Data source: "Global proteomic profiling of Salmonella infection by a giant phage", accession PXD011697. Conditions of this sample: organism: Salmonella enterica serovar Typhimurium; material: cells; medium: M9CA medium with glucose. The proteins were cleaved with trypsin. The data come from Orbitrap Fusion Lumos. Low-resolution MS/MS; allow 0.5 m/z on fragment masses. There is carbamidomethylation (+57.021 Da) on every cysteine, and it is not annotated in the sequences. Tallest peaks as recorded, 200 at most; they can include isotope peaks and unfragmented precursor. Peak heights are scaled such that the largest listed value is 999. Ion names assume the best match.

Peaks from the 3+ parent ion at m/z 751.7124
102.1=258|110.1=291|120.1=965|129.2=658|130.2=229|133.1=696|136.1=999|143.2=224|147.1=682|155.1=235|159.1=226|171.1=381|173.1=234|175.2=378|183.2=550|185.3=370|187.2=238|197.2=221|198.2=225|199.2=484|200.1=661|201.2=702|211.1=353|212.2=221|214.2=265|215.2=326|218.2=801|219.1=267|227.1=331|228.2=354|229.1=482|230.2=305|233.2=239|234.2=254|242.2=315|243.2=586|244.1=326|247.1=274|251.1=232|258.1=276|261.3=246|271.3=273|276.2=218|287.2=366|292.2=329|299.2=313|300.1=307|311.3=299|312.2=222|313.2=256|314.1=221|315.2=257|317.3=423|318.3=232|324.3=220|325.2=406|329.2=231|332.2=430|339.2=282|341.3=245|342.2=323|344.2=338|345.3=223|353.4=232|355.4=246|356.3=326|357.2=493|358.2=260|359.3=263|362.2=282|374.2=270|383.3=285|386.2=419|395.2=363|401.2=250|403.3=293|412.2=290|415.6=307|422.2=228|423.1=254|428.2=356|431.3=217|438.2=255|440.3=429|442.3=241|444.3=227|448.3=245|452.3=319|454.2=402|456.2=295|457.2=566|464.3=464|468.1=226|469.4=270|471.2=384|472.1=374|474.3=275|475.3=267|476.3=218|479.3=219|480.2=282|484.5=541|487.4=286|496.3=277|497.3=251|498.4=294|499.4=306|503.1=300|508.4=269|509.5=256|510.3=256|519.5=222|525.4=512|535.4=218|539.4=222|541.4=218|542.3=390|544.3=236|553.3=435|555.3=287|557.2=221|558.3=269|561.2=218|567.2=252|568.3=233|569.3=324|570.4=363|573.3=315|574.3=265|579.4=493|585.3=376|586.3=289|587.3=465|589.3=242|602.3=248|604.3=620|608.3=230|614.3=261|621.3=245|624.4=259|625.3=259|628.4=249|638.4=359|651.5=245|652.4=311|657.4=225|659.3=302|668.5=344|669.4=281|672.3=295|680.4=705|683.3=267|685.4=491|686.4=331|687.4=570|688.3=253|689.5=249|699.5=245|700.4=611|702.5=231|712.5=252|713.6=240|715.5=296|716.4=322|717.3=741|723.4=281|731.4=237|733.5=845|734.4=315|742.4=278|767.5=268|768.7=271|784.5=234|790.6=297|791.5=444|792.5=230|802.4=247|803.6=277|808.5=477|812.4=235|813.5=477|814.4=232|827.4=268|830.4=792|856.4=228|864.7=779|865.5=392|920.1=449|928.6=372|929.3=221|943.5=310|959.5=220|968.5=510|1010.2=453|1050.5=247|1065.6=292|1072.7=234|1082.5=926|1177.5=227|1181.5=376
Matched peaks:
147.1,y1
218.2,y2
317.3,y3
464.3,y4
579.4,y5
680.4,y6
808.5,y7
968.5,y8
1082.5,y9
1181.5,y10
712.5,y12(2+)
229.1,b2
717.3,b7
830.4,b8
943.5,b9
723.4,b13(2+)
200.1,y2-H2O
201.2,a2
120.1,imm. F
Best candidate: IDGNVAFILEVNCQTDFVAK - secure, 99%
Molecular formula: C100H157N25O32S; Calculated monoisotopic mass: 2252.1147 Da; Matched intensity: 16%; Measured neutral mass: 2252.115 Da; Order not fixed by the main ion series: I1-D2, G3-F7